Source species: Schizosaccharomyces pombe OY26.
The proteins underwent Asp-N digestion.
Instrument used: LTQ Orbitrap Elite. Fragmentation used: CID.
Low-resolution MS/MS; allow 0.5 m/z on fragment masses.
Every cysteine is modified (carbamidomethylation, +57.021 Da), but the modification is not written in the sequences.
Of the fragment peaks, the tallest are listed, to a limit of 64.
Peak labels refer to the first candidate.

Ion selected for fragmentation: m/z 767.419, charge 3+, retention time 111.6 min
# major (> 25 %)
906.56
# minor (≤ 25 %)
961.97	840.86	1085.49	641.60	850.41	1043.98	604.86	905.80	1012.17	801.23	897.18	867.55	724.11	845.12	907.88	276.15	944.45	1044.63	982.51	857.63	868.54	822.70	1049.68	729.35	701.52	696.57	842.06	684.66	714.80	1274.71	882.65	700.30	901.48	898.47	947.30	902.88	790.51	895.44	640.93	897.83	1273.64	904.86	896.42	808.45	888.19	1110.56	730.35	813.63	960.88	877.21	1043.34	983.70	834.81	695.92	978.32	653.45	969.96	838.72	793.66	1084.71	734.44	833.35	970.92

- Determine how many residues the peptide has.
  A total of 19 residues.

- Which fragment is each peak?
  653.45 [y5]; 867.55 [y7]; 982.51 [y8]; 1110.56 [y9]; 1273.64 [y10]; 701.52 [y11^2]; 857.63 [y14^2]; 700.30 [b6]; 1085.49 [b18^2]; 961.97 [y16-NH3^2]; 868.54 [y7+i]; 983.70 [y8+i]

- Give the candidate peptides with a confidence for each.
  - DVFQPLAKKYQDTLRFAFL, probability 0.99